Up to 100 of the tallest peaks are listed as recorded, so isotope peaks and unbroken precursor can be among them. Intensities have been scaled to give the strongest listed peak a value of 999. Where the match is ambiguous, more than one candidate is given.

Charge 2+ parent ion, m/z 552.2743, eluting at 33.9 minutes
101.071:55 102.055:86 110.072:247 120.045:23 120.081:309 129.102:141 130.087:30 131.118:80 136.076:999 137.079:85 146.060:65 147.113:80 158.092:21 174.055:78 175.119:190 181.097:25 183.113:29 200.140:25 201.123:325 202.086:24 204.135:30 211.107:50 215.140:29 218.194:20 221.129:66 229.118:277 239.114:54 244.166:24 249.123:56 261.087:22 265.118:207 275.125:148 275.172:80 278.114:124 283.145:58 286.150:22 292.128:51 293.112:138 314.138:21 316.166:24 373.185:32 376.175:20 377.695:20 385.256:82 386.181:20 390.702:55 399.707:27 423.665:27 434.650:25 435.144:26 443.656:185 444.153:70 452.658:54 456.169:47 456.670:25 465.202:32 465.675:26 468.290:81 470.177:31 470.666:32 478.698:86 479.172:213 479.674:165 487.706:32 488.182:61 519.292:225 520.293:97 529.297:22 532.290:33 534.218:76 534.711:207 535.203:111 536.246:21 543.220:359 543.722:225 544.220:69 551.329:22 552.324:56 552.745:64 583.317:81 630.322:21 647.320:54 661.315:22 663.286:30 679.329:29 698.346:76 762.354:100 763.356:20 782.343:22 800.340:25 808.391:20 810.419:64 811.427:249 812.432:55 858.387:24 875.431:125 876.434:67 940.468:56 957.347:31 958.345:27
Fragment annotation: y1 +R 175.119; y3 +PL 385.256; y4 +M[+15.9949] 532.290; y5 +N[+0.9840] 647.320; y7 +LD 875.431; b2 +VE 229.118; y1-NH3 158.092; y4-CH4SO 468.290; y5-CH4SO 583.317; y6-CH4SO 698.346; y7-CH4SO 811.427; y8-CH4SO 940.468; b2-H2O 211.107; a2 201.123; E immonium 102.055; y7-CH4SO M+1 812.432; y7 M+1 876.434
Possible peptides: {"VELDN[+0.9840]M[+15.9949]PLR": "85%"}
Chemical formula: C46H78N12O17S
Mass error: +1.1 ppm
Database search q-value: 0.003

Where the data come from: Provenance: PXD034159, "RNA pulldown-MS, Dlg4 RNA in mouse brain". Biological source: Mus musculus. The protease here was trypsin. The instrument used was Q Exactive HF.